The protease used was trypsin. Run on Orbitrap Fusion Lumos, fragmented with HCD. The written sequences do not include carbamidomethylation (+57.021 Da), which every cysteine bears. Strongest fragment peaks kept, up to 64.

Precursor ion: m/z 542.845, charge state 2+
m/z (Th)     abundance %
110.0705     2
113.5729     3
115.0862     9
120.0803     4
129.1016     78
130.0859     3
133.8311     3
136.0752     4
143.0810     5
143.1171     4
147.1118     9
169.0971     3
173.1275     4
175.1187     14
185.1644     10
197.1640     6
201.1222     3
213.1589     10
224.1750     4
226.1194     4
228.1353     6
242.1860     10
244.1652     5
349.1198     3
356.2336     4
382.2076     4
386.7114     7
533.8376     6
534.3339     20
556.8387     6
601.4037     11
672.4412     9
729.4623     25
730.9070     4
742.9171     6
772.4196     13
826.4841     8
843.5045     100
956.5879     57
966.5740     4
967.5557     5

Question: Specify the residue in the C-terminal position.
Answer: Arginine (R)

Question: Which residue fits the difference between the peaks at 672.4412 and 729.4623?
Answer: The separation is 57.0211, consistent with glycine (G) at residue mass 57.0215.

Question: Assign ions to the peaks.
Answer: 175.1187 = y1 +R, 601.4037 = y5, 672.4412 = y6 +A, 729.4623 = y7 +G, 843.5045 = y8 +N, 956.5879 = y9 +L, 242.1860 = b2 +KL, 356.2336 = b3 +N, 826.4841 = y8-NH3, 224.1750 = b2-H2O, 533.8376 = parent-H2O++, 534.3339 = parent-NH3++, 173.1275 = int(TV-CO), 185.1644 = int(VL-CO), 201.1222 = int(TV), 213.1589 = int(VL), 228.1353 = int(LN)

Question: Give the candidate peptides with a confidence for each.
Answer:
- KLNGATVLLR, 99%

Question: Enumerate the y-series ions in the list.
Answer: y1, y5, y6, y7, y8 and y9.

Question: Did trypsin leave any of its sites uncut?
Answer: The count is 1, after K1.

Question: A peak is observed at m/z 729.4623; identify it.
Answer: The annotation at m/z 729.4623 is y7, which stands for the last 7 residues (GATVLLR), charge 1+.